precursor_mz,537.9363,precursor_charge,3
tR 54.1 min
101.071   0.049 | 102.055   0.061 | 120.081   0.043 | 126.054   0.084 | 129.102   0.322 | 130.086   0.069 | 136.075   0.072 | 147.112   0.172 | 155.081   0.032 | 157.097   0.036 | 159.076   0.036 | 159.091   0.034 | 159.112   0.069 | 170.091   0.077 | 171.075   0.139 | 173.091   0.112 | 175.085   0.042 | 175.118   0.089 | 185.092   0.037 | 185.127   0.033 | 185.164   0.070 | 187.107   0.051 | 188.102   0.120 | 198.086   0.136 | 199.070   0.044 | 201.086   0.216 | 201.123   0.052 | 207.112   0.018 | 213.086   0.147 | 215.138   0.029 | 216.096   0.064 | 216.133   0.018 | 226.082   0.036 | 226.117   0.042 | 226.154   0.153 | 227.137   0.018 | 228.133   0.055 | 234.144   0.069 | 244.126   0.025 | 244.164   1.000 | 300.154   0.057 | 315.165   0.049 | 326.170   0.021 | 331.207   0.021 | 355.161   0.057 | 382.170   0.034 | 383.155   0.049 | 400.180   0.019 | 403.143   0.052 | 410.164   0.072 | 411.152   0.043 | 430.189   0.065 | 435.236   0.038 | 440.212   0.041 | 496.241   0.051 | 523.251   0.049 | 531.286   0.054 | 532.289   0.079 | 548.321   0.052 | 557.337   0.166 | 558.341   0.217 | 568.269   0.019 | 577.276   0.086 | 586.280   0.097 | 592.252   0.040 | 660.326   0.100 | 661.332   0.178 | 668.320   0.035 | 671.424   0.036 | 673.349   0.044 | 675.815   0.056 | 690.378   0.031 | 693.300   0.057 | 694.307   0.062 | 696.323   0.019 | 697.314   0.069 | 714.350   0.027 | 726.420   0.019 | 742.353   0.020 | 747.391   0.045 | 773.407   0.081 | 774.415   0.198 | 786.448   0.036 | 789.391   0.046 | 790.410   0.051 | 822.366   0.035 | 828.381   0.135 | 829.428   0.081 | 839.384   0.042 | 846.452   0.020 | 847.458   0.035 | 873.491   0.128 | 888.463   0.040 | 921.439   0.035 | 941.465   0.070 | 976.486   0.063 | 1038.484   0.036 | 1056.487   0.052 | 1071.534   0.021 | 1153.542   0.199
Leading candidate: QSPDINQGVDKADPK (probable)
Calculated monoisotopic mass: 1610.7900 Da
Bonds covered: 6 of 14
Protein match: S-adenosylmethionine synthase (metK, Q9KUP3)
Location: 100-114
Protein's organism: Vibrio cholerae
Peak annotations:
a1 101.071
y1-H2O 129.102
y1-NH3 130.086
y1 147.112
a2 188.102
b2-H2O 198.086
b2-NH3 199.070
b2 216.096
y2-H2O 226.154
y2-NH3 227.137
y2 244.164
DKA internal 315.165
PDI internal 326.170
QGVD internal 400.180
b4-H2O 410.164
b4-NH3 411.152
DKAD internal 430.189
PDIN internal 440.212
b5-H2O 523.251
PDINQ internal 568.269
y6 673.349
b13-H2O++ 675.815
b8-H2O 822.366
y8 829.428
b9-H2O 921.439
y10 1071.534

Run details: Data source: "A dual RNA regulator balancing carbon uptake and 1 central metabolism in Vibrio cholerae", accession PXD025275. The sample was taken from Vibrio cholerae O1 biovar El Tor str. N16961. Proteins were cut into peptides with trypsin. Acquisition details: instrument Q Exactive Plus, fragmentation HCD.